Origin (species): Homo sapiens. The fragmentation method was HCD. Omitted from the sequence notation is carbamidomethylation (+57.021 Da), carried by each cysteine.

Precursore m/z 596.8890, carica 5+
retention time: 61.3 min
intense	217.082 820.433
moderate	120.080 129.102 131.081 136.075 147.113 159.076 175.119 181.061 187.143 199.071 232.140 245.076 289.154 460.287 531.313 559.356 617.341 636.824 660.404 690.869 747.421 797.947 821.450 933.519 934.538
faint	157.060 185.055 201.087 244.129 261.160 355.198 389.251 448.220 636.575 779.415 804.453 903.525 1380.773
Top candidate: DESAENCDKSLHTLFGDKLCTVATLR
Conf.: 99%
Modifications: only the fixed ones; Formula: C124H202N36O45S2; Precursor mass error: +0.7 ppm; Observed mass: 2979.409 Da; Order not shown by the fragments: D1-E2, S3-H12, G16-D17, T24-L25
Matched peaks: [(120.080, "immonium F"), (131.081, "int SA-CO"), (159.076, "int SA"), (175.119, "y1"), (201.087, "int AE"), (217.082, "a2"), (244.129, "int DK"), (245.076, "b2"), (261.160, "int LF"), (389.251, "y3"), (448.220, "int FGDK"), (460.287, "y4"), (531.313, "y9^2"), (559.356, "y5"), (617.341, "y11^2"), (660.404, "y6"), (690.869, "y12^2"), (747.421, "y13^2"), (797.947, "y14^2"), (820.433, "y7"), (933.519, "y8")]